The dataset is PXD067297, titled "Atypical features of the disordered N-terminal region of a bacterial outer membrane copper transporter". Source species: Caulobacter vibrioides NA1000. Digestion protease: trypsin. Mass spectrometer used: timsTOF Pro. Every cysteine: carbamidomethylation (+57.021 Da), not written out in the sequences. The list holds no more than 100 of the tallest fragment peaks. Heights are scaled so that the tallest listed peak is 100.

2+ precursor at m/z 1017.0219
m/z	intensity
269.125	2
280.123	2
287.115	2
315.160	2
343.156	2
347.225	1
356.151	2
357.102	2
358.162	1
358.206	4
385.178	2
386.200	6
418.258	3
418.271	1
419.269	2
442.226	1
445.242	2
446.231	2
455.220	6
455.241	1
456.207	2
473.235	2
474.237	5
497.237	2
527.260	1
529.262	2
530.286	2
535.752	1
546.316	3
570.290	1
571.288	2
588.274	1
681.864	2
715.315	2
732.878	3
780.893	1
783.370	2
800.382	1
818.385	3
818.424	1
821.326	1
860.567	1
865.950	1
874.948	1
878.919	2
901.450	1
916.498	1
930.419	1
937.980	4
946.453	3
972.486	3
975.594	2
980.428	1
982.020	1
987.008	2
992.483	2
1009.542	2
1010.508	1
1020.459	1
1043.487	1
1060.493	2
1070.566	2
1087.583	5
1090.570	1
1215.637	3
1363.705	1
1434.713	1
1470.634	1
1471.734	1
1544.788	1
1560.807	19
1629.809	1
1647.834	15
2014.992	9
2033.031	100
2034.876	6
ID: ASQVSPTFQNGEQIQASLK 0.99
Chemical formula: C87H141N25O31
Explained intensity: 67%
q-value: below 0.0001
Protein: Uncharacterized protein (CCNA_00519, A0A0H3C615)
Stretches of unproven order: A1-S2, Q3-V4, E12-I14, S17-K19
Peak identities: 2033.03 = p | 1560.81 = y14 | 1647.83 = y15 | 455.22 = b5-18 | 386.20 = b4 | 1087.58 = y10 | 358.21 = a4 | 937.98 = y17^2 | 546.32 = y5 | 972.49 = y18-18^2 | 1215.64 = y11 | 946.45 = b9 | 681.86 = y12^2 | 456.21 = b5-17 | 1060.49 = b10 | 1070.57 = y10-17 | 473.24 = b5 | 269.13 = b3-18 | 445.24 = a5 | 800.38 = b8-18 | 347.23 = y3 | 1043.49 = b10-17 | 588.27 = internal PTFQN | 780.89 = y14^2 | 418.27 = y4 | 916.50 = y8 | 570.29 = b6 | 1629.81 = y15-18